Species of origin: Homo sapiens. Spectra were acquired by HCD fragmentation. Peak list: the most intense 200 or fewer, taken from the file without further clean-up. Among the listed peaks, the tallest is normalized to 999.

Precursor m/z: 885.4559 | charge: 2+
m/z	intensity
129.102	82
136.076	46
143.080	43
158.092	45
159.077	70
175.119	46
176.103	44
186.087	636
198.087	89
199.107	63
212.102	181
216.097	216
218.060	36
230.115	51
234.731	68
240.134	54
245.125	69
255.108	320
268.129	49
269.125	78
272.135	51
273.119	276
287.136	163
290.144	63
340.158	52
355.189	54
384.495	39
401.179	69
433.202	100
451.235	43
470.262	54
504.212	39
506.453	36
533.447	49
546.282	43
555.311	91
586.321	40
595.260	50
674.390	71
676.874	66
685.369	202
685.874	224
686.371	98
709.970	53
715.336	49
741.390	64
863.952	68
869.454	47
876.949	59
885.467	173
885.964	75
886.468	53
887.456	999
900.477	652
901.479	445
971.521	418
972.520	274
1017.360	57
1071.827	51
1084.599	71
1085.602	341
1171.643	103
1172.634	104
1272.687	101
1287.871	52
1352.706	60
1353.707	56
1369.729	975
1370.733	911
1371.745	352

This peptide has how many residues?
Its length is 16 residues.

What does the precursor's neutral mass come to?
The value is 1768.897 Da, the product of (m/z − 1.00728) and 2.

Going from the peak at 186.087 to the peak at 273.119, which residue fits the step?
Subtraction gives 87.032, which matches the residue mass of serine (S) (87.032).

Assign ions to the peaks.
158.092 (a2), 159.077 (int(AS)), 186.087 (b2), 198.087 (int(SQ-18)), 199.107 (int(PT)), 216.097 (int(SQ)), 245.125 (a3), 255.108 (b3-18), 269.125 (int(ASQ-18)), 273.119 (b3), 287.136 (int(ASQ)), 401.179 (b4), 433.202 (y3), 470.262 (int(PTSLA)), 546.282 (y4), 586.321 (y10^2), 674.390 (y5), 685.369 (y12^2), 685.874 (y12^2 M+1), 686.371 (y12^2 M+2), 876.949 (prec-17^2), 900.477 (y7), 901.479 (y7 M+1), 971.521 (y8), 972.520 (y8 M+1), 1084.599 (y9), 1171.643 (y10), 1272.687 (y11), 1352.706 (y12-17), 1353.707 (y12-17 M+1), 1369.729 (y12), 1370.733 (y12 M+1), 1371.745 (y12 M+2)

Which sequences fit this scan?
[Carbamyl]-AASQPTSLAPEKLREE 99%